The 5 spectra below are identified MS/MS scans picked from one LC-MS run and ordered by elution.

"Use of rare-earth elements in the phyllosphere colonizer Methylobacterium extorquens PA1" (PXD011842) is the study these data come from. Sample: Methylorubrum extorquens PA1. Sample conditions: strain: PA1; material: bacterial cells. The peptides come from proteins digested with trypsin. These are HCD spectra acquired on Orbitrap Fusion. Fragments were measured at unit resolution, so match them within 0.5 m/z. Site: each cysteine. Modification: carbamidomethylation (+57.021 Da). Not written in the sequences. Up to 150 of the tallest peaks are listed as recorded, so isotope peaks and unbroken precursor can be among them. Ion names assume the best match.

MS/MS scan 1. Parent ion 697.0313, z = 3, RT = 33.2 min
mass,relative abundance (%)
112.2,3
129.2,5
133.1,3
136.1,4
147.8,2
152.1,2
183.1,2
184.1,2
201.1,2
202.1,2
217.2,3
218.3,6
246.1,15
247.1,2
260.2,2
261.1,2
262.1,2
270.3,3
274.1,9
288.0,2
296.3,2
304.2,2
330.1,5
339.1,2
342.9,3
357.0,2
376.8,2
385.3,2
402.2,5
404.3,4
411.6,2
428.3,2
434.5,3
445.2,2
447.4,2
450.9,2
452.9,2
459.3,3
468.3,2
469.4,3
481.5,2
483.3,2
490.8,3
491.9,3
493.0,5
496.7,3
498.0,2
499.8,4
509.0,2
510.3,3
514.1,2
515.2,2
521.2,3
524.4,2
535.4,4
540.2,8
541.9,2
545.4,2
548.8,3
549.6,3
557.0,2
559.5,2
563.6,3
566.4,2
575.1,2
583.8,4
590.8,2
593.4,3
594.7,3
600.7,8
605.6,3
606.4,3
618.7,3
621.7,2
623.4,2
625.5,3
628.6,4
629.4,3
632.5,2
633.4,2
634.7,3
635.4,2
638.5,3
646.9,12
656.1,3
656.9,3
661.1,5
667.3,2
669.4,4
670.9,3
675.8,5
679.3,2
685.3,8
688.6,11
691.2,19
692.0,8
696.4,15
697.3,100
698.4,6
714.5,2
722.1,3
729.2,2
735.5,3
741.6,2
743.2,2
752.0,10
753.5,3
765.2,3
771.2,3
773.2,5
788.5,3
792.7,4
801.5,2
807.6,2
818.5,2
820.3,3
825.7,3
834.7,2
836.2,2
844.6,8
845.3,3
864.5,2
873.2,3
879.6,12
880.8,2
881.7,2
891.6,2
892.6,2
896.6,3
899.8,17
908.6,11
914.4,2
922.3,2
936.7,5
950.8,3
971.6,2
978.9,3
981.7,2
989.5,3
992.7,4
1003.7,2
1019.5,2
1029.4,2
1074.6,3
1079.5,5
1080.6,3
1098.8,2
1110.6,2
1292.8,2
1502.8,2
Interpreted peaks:
- y2 +AK, 218.3
- y4 +GE, 404.3
- y8, 879.6
- y10 +SI, 1079.5
- y10^2+, 540.2
- y12 +VN, 1292.8
- y12^2+, 646.9
- y14 +PI, 1502.8
- y14^2+, 752.0
- y16^2+ +GK, 844.6
- y17^2+ +Q, 908.6
- b2 +CI, 274.1
- b3 +Q, 402.2
- b4 +G, 459.3
- b6^2+ +KP, 342.9
- b8 +IV, 896.6
- b10^2+ +NS, 549.6
- b17^2+, 936.7
- a1, 133.1
- a2, 246.1
- y17-18^2+ or y17-17^2+, 899.8
- prec-18^3+, 691.2
- y10 isotope, 1080.6
Likeliest peptide: CIQGKPIVNSISMKEGEAK 99%

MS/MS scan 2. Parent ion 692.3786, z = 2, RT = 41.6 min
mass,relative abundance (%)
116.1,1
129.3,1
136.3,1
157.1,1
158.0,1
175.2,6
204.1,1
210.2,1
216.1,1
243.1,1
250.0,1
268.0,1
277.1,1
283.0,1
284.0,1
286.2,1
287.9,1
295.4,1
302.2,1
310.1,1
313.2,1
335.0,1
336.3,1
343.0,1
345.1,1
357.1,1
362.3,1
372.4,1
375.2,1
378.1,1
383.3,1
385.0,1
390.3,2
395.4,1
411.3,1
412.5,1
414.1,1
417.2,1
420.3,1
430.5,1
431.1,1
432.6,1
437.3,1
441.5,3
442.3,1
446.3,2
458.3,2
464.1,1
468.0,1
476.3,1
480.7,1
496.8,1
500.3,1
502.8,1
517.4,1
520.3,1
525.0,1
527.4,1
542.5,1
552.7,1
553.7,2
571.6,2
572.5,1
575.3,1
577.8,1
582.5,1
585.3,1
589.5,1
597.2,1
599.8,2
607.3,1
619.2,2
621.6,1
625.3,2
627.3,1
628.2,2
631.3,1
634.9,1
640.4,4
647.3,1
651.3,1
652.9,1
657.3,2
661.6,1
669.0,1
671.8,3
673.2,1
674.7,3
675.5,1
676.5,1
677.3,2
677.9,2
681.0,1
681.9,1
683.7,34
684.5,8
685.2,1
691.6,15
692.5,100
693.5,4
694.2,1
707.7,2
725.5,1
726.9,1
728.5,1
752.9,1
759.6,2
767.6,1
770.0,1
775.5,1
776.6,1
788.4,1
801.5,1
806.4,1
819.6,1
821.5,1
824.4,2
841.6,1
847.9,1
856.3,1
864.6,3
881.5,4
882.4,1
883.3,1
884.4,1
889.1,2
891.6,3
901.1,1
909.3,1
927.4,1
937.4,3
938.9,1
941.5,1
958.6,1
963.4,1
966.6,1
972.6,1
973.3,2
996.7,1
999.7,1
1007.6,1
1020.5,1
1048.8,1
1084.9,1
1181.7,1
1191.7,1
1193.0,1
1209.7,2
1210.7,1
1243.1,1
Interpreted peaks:
- y1 +R, 175.2
- y4 +PGE, 458.3
- y8, 881.5
- b3 +QGG, 243.1
- b12, 1209.7
- y1-18, 157.1
- y8-17, 864.6
- b7-17, 640.4
- b12-18, 1191.7
- a4, 362.3
- prec-18^2+, 683.7
- y8 isotope, 882.4
- b12 isotope, 1210.7
Likeliest peptide: QGGFIPGIRPGER 99%
Protein: Protein translocase subunit SecY (secY, A0A1S1P9L0)

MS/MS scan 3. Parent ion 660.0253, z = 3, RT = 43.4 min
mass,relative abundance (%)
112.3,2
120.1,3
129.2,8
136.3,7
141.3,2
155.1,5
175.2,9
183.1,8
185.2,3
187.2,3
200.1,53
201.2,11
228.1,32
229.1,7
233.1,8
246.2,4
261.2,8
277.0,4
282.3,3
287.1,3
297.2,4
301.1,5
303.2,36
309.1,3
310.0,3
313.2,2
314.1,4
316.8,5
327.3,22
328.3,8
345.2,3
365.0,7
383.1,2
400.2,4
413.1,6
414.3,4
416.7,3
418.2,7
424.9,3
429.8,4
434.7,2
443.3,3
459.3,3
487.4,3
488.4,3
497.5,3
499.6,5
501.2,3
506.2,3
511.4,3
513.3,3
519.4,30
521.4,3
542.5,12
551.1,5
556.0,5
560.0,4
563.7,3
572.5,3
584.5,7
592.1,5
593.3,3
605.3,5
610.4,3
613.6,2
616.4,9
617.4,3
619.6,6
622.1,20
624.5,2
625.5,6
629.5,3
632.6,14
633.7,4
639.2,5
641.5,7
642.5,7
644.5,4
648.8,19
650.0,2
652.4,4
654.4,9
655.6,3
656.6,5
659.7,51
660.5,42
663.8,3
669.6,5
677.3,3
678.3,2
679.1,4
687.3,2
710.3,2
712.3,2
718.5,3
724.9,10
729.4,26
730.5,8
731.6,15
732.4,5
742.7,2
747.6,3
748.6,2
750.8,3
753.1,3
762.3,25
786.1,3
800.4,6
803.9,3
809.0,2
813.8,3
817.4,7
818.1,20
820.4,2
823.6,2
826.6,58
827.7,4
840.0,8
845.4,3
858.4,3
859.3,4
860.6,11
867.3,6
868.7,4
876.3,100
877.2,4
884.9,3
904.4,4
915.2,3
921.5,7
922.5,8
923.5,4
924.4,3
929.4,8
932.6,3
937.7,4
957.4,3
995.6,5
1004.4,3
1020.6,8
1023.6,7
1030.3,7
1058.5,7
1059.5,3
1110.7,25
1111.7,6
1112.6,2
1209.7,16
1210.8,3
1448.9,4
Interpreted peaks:
- y1 +R, 175.2
- y2 +K, 303.2
- y4 +TD, 519.4
- y5 +L, 632.6
- y6 +V, 731.6
- y7 +E, 860.6
- y8 +Y, 1023.6
- y9 +S, 1110.7
- y10 +V, 1209.7
- y13^2+ +GQK, 762.3
- y14^2+ +E, 826.6
- y15^2+ +V, 876.3
- y16^2+ +L, 932.6
- y16^3+, 622.1
- b2 +NL, 228.1
- b3 +V, 327.3
- b5 +EG, 513.3
- b6 +Q, 641.5
- a2, 200.1
- prec-18^3+, 654.4
- y5 isotope, 633.7
- y6 isotope, 732.4
- y9 isotope, 1111.7
- y10 isotope, 1210.8
Likeliest peptide: NLVEGQKVSYEVLTDKR 99%
Protein: Cold-shock protein (cspA, A0A1S1P6F4)

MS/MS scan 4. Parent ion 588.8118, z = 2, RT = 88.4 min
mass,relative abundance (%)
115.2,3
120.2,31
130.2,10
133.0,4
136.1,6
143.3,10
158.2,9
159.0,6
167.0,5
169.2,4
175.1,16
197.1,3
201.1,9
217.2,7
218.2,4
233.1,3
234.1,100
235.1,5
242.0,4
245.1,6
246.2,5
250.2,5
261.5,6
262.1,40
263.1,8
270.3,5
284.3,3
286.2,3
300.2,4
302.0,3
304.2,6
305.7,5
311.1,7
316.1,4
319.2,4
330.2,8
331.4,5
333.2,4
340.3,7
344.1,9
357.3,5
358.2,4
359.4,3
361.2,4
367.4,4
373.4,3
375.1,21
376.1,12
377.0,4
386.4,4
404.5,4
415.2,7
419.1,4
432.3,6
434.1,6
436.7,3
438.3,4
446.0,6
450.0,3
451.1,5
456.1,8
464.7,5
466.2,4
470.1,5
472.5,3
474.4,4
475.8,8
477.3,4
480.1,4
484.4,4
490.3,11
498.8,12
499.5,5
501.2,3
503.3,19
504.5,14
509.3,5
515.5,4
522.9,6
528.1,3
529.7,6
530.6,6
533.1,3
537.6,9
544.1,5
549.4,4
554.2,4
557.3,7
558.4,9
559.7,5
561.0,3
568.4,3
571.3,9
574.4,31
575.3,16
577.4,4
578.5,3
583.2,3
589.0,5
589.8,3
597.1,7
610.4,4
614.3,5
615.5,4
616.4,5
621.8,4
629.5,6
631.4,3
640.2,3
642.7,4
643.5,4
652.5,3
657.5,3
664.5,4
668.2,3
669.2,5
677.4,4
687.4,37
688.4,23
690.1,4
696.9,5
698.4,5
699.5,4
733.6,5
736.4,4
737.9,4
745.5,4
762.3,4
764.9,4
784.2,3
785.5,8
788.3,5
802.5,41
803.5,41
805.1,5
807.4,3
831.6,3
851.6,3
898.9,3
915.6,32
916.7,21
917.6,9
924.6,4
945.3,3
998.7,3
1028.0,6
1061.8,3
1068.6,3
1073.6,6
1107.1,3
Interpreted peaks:
- y1 +R, 175.1
- y2 +W, 361.2
- y3 +A, 432.3
- y4 +A, 503.3
- y5 +A, 574.4
- y6 +I, 687.4
- y7 +D, 802.5
- y8 +L, 915.6
- b2 +NF, 262.1
- b3 +L, 375.1
- b4 +D, 490.3
- y1-17, 158.2
- y5-17, 557.3
- b2-17, 245.1
- b3-18, 357.3
- a2, 234.1
- y6^2+ or y2-17, 344.1
- imm(F), 120.2
- y5 isotope, 575.3
- y8 isotope, 916.7
Likeliest peptide: NFLDIAAAWR 99%

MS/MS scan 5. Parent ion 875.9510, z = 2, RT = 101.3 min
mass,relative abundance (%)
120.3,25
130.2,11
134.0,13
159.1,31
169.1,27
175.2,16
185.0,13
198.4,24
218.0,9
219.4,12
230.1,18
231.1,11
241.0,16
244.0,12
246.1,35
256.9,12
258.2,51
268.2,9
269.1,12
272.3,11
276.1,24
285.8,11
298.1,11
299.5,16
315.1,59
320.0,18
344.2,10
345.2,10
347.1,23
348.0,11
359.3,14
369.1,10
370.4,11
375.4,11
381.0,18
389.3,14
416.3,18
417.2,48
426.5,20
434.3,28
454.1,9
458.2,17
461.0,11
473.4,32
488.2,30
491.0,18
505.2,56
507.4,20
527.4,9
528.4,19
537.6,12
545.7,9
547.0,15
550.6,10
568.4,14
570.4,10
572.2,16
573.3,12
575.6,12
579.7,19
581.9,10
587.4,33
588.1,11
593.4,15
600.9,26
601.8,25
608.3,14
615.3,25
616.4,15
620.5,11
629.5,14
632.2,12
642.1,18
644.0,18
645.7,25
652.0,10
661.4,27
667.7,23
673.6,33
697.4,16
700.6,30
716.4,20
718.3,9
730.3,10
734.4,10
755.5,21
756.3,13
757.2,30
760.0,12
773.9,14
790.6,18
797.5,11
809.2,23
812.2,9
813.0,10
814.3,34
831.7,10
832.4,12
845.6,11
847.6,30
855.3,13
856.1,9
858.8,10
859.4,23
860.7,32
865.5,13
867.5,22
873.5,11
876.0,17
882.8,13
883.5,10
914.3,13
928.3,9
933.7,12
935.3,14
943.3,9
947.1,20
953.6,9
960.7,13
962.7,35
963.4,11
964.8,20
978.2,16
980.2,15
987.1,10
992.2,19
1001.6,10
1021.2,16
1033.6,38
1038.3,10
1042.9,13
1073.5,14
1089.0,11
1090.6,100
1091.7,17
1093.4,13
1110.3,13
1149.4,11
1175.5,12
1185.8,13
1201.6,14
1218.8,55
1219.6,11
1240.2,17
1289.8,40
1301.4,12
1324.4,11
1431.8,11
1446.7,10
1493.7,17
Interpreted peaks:
- y1 +R, 175.2
- y2 +A, 246.1
- y3 +L, 359.3
- y5 +EV, 587.4
- y6 +I, 700.6
- y7 +F, 847.6
- y8 +D, 962.7
- y9 +A, 1033.6
- y10 +G, 1090.6
- y11 +Q, 1218.8
- y12 +A, 1289.8
- y14 +GF, 1493.7
- b2 +WA, 258.2
- b3 +G, 315.1
- b6 +FAQ, 661.4
- b7 +G, 718.3
- a2, 230.1
- a4, 434.3
- a5, 505.2
- imm(F), 120.3
- y10 isotope, 1091.7
- y11 isotope, 1219.6
Likeliest peptide: WAGFAQGADFIEVLAR 99%